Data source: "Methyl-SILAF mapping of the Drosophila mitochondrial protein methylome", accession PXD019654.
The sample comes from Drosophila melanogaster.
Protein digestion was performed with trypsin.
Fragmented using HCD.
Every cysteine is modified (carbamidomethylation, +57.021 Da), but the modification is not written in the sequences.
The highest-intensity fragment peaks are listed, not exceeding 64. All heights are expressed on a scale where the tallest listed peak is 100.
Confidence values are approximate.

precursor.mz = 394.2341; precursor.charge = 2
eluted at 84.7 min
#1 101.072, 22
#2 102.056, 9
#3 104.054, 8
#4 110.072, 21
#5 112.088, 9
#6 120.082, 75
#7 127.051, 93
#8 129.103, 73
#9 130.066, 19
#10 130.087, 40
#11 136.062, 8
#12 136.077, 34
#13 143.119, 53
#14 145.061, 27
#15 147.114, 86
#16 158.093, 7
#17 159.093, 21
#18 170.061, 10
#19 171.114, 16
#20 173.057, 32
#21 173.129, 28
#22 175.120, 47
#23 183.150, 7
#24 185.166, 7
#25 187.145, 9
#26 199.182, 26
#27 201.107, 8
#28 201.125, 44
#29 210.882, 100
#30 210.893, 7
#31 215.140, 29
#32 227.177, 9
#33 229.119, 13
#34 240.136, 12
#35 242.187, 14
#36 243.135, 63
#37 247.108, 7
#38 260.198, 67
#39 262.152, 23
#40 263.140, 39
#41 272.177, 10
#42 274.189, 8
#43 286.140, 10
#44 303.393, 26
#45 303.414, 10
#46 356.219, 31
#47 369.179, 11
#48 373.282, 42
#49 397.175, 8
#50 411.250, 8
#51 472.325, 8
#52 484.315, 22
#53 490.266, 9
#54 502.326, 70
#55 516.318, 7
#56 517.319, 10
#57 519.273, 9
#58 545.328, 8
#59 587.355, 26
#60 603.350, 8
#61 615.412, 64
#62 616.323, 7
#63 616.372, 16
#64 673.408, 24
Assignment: GDLEILK (prob. 0.99)
Molecular formula: C35H62N8O12
Calculated monoisotopic mass: 786.4487 Da
Precursor mass error: +6.2 ppm
Share of listed intensity explained: 36%
Backbone bonds with an ion: 5 of 6
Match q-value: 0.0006
Precursor neutral mass: 786.454 Da
Identified fragments:
y1: 147.114
y2: 260.198
y3: 373.282
y4: 502.326
y5: 615.412
b2: 173.057
b3: 286.140
y1-H2O: 129.103
y1-NH3: 130.087
y2-H2O: 242.187
y4-H2O: 484.315
b4-H2O: 397.175
a2: 145.061
int. LEI: 356.219
imm. E: 102.056